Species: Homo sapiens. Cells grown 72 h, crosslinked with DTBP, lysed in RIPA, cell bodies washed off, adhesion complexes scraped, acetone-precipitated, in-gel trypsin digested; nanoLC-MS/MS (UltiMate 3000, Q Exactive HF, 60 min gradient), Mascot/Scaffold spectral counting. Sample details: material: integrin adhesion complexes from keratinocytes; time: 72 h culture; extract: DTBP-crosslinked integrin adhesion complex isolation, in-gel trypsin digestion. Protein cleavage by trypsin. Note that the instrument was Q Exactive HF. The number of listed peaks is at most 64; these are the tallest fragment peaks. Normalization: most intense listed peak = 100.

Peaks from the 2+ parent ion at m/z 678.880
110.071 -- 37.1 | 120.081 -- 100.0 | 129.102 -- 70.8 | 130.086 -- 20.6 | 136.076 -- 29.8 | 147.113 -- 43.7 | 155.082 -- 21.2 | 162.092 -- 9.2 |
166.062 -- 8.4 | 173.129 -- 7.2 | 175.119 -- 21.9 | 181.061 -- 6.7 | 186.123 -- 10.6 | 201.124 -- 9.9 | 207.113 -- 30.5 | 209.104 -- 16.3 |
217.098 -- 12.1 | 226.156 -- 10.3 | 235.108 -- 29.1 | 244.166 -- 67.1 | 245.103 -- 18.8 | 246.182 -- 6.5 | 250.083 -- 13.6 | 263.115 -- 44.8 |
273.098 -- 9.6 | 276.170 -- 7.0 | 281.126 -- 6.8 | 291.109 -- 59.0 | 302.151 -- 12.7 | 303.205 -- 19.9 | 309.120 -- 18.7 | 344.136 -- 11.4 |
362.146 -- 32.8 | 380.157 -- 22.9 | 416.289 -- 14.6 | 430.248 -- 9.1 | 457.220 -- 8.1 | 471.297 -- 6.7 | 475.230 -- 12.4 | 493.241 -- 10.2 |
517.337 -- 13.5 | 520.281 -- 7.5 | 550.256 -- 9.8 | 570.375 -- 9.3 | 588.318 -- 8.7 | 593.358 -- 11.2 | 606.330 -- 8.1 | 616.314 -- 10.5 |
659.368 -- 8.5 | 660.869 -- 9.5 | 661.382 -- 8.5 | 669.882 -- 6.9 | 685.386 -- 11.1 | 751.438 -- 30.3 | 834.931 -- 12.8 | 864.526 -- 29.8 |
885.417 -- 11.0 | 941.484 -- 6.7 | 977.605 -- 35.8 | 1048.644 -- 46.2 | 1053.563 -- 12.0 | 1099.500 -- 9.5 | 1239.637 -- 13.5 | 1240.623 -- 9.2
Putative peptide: (ac)-EHALLAYTLGVK
Match probability: 80%
Could also be: none of these (20%)
Observed mass: 1355.745 Da
Marked peaks:
Imm-H: 110.071
y1-H2O: 129.102
y1-NH3: 130.086
Imm-Y: 136.076
y1: 147.113
internal AY-CO: 207.113
internal HA: 209.104
internal AY: 235.108
y2: 246.182
a2: 281.126
b2-H2O: 291.109
y3: 303.205
b2: 309.120
b3-H2O: 362.146
b3: 380.157
y4: 416.289
b4-H2O: 475.230
b4: 493.241
y5: 517.337
b5-H2O: 588.318
y11++: 593.358
b5: 606.330
parent-H2O++: 669.882
y7: 751.438
y8: 864.526
b8: 941.484
y9: 977.605
y10: 1048.644